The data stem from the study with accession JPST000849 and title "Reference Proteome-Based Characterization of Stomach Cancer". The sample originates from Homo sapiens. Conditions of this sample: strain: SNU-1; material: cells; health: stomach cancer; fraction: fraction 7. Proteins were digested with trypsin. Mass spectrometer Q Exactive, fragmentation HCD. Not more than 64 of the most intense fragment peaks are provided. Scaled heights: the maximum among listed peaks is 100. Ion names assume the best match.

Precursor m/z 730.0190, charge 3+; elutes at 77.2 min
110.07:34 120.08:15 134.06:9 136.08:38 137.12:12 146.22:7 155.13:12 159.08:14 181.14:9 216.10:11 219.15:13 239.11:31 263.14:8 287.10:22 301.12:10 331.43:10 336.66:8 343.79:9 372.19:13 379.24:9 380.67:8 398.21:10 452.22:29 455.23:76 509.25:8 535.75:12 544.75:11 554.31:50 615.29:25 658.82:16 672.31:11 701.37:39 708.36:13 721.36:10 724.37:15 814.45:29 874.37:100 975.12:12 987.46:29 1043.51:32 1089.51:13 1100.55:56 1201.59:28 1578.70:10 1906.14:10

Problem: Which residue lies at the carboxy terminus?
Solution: K, that is, lysine.

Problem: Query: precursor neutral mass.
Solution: Evaluating 3 × (m/z − 1.00728) gives 2187.035 Da.

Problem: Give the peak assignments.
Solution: 155.13 = y1 +K[+8.0142] | 398.21 = y3 +NE | 455.23 = y4 +G | 554.31 = y5 +V | 701.37 = y6 +F | 814.45 = y7 +L | 1100.55 = y11 | 1201.59 = y12 +T | 239.11 = b2 +HT | 452.22 = b4 +VN | 615.29 = b5 +Y | 672.31 = b6 +G | 336.66 = b6(2+) | 874.37 = b8 +SD | 987.46 = b9 +L | 544.75 = b10(2+) +T | 137.12 = y1-H2O | 535.75 = b10-H2O(2+) | 159.08 = int(TG) | 216.10 = int(TGG) | 287.10 = int(GGGD) | 301.12 = int(GNE) | 110.07 = imm H | 120.08 = imm F | 136.08 = imm Y

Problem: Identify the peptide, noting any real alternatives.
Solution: HTVNYGSDLTGGGDLFVGNEK[+8.0142]
Certainty: high, 99%

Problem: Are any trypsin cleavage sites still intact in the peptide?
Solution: None.

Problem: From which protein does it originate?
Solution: Keratin, type I cytoskeletal 20 (KRT20, P35900), residues 51 to 71.